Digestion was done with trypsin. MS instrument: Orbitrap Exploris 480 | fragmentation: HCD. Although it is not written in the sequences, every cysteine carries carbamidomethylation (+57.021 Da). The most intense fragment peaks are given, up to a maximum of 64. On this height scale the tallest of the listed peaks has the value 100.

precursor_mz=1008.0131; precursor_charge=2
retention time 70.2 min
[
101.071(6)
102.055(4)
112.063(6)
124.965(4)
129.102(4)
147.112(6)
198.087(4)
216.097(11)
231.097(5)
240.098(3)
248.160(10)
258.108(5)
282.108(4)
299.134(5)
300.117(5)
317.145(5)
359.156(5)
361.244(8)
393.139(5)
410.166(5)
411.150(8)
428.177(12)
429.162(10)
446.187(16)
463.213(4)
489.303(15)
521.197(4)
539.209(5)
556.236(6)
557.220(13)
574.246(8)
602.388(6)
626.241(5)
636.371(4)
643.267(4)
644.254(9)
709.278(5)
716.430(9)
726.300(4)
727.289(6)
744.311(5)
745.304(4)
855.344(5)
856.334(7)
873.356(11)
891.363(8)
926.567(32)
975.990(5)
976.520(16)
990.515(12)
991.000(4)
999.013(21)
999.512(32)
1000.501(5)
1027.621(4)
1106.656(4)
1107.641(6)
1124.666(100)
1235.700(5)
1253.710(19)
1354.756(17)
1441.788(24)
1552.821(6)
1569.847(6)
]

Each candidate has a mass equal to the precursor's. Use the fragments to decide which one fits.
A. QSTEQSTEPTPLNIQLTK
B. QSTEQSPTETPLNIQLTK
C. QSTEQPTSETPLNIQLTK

A

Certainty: 0.99
Peak labels: 1124.666 (y10), 999.512 (p-NH3²⁺), 926.567 (y8), 1441.788 (y13), 999.013 (p-H2O²⁺), 1253.710 (y11), 1354.756 (y12), 446.187 (b4), 489.303 (y4), 557.220 (b5-NH3), 428.177 (b4-H2O), 216.097 (b2), 873.356 (b8-H2O), 248.160 (y2), 429.162 (b4-NH3), 644.254 (b6-NH3), 716.430 (y6), 361.244 (y3), 574.246 (b5), 891.363 (b8), 101.071 (a1), 602.388 (y5), 1569.847 (y14), 147.112 (y1), 556.236 (b5-H2O), 1552.821 (y14-NH3), 1107.641 (y10-NH3), 359.156 (int TEQ), 258.108 (int EQ), 231.097 (int TE), 299.134 (b3-H2O), 1235.700 (y11-H2O), 317.145 (b3), 300.117 (b3-NH3), 744.311 (b7-H2O), 745.304 (b7-NH3), 129.102 (y1-H2O), 1106.656 (y10-H2O), 1027.621 (y9), 102.055 (Imm-E), 198.087 (b2-H2O), 636.371 (int PTPLNI), 643.267 (b6-H2O), 240.098 (int EQ-H2O)